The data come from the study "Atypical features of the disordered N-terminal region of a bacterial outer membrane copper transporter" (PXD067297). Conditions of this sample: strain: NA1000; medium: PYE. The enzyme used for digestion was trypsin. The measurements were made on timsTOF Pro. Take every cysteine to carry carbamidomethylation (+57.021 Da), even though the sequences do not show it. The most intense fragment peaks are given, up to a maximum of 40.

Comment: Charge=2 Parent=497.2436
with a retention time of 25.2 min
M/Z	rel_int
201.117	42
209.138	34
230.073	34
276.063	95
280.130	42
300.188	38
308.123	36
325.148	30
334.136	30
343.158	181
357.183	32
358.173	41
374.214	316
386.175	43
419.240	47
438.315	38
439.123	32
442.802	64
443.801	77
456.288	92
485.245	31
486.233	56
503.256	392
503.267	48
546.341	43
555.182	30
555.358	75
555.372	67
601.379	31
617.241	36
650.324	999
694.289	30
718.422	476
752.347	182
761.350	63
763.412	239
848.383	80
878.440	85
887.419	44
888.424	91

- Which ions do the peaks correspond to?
  718.422 = y6+ | 276.063 = b2+ | 456.288 = y4+ | 878.440 = y7+ | 555.358 = y5+ | 887.419 = b7-NH3+ | 300.188 = y3+ | 439.123 = b3+ | 694.289 = b5+

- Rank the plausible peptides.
  DCYVRPIA
Match probability: 99%

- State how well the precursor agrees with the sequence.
  A theoretical m/z of 497.2448 puts the error at -2.3 ppm.